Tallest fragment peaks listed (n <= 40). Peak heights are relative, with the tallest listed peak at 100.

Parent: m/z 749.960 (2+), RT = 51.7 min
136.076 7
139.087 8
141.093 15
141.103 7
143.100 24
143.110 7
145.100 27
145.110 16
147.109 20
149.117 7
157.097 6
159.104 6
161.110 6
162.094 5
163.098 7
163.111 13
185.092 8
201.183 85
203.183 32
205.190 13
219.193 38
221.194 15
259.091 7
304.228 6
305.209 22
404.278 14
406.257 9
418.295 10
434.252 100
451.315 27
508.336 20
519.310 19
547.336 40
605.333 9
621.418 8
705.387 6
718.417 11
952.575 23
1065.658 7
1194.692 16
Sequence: (+304.21)-ELPSFLGK(+304.21), confident, 99%
Calculated mass: 1497.9016 Da; Matched intensity: 35%; Backbone bonds with an ion: 5 of 7; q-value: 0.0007; Protein: Protein S100-A4 (S100A4, P26447); Precursor neutral mass: 1497.905 Da; Order taken from the database: P3-F5
Ions assigned: y1 = 451.315, y2 = 508.336, y3 = 621.418, y6 = 952.575, y7 = 1065.658, b1 = 434.252, b2 = 547.336, a1 = 406.257, intact tag = 305.209

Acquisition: Organism of origin: Homo sapiens. Conditions of this sample: material: uterosacral ligament connective tissue. Enzyme: trypsin. Instrument | Q Exactive.